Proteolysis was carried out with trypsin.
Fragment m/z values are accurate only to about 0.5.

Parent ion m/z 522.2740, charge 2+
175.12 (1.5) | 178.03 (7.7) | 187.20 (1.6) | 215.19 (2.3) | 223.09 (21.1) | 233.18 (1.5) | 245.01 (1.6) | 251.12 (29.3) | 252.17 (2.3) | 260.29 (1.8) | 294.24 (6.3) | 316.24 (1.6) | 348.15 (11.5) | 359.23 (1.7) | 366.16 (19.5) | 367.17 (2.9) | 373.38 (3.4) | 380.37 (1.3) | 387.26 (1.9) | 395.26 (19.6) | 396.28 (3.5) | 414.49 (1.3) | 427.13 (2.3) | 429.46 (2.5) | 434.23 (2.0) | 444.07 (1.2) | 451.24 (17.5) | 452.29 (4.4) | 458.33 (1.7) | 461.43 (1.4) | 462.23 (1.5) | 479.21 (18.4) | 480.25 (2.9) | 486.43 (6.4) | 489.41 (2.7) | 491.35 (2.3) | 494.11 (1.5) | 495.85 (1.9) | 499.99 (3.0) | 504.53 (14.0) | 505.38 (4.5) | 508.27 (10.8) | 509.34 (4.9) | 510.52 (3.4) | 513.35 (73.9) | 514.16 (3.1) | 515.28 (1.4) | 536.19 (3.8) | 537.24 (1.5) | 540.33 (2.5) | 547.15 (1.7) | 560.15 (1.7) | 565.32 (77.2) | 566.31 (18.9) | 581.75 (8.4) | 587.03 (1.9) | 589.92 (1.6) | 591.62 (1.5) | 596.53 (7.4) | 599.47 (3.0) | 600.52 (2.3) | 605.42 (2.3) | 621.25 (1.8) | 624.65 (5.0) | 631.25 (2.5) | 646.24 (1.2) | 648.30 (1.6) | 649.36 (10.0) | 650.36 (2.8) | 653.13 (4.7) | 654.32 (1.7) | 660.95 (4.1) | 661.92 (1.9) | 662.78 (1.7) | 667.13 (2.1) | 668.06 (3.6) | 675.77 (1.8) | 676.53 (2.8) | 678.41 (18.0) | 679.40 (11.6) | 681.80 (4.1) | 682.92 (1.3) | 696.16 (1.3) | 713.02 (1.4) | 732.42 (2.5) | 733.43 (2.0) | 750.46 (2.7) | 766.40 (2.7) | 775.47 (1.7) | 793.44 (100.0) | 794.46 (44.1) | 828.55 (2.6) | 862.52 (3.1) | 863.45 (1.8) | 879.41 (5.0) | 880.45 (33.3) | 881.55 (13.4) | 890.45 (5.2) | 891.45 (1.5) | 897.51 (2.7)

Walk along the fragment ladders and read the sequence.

For precursor m/z 522.2740 and charge 2+: neutral mass 1042.533 Da.

y series (read from the C-terminus; start 19.018, water plus a proton):
y2 294.24: +275.22 = a mass that would fit C(+57.02) + D, or F + K/Q, or K/Q + M(+15.99)
y3 395.26: +101.02 = T
y4 508.27: +113.01 = L/I
y5 565.32: +57.05 = G
y6 678.41: +113.09 = L/I
y7 793.44: +115.03 = D
y8 880.45: +87.01 = S
What remains between the final y ion and the whole peptide (MH+)? 163.09 = Y

The b ladder begins at 1.007 (a proton) and is read from the N-terminus:
b2 251.12: +250.11 = a mass that would fit H + L/I, or S + Y
b3 366.16: +115.04 = D
b4 479.21: +113.05 = L/I
b5 536.19: +56.98 = G
b6 649.36: +113.17 = L/I
b7 750.46: +101.10 = T
b8 897.51: +147.05 = F
From the final b ion to the whole peptide (MH+ minus water): 128.02 = K/Q

Spectrum assigned to YSDLGLTFK (calc. 1042.534 Da). Telling L from I or K from Q takes more than these masses.

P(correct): 99%
Peaks accounted for: 223.09: a2+, 251.12: b2+, 294.24: y2+, 348.15: b3-H2O+, 366.16: b3+, 367.17: b3+ isotope, 395.26: y3+, 396.28: y3+ isotope, 451.24: a4+, 479.21: b4+, 480.25: b4+ isotope, 491.35: y4-NH3+, 508.27: y4+, 509.34: y4+ isotope, 513.35: precursor-H2O++, 536.19: b5+, 537.24: b5+ isotope, 565.32: y5+, 566.31: y5+ isotope, 631.25: b6-H2O+, 649.36: b6+, 650.36: b6+ isotope, 678.41: y6+, 732.42: b7-H2O+, 750.46: b7+, 793.44: y7+, 794.46: y7+ isotope, 862.52: y8-H2O+, 879.41: b8-H2O+, 880.45: y8+, 881.55: y8+ isotope, 897.51: b8+